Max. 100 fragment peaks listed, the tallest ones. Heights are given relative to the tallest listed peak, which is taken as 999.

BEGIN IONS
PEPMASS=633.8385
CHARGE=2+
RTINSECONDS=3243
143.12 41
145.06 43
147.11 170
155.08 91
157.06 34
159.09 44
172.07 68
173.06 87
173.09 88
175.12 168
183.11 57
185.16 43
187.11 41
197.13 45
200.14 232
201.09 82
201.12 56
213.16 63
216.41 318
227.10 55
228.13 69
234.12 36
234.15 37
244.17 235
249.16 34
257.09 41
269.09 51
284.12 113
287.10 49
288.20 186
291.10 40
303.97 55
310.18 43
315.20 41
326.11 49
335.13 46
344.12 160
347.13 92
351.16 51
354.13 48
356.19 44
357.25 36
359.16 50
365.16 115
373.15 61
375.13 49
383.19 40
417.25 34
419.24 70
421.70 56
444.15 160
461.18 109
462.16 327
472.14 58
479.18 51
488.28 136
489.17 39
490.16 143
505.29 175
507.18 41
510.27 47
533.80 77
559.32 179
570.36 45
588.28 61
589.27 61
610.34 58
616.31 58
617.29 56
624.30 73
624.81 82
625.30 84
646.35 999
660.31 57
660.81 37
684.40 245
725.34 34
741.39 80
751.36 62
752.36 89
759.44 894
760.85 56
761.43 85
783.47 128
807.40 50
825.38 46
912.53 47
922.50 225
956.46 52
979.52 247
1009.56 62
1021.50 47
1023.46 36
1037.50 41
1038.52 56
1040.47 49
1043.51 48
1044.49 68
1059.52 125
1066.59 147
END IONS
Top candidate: AEGPEVNVNLPK [99%]
Modifications: none
Chemical formula: C55H91N15O19
Theoretical neutral mass: 1265.6616 Da
Precursor mass error: +0.7 ppm
Protein: AHNAK nucleoprotein (AHNAK, A0A3Q1NE82)
Position in protein: 766-777
Protein's organism: Bos taurus
Order not fixed by the main ion series: A1-E2, P4-E5, V8-N9
Peak annotations:
* 684.40 = y6+
* 244.17 = y2+
* 505.29 = y9++
* 147.11 = y1+
* 1066.59 = y10+
* 783.47 = y7+
* 173.09 = a2+
* 201.09 = b2+
* 533.80 = y10++
* 1009.56 = y9+
* 570.36 = y5+
* 357.25 = y3+

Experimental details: Biological source: Bos taurus. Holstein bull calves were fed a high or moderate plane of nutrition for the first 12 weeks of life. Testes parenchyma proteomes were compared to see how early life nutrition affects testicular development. Sample conditions: material: testes parenchyma. Enzyme: trypsin. Fragmentation by HCD; spectra measured on Q Exactive.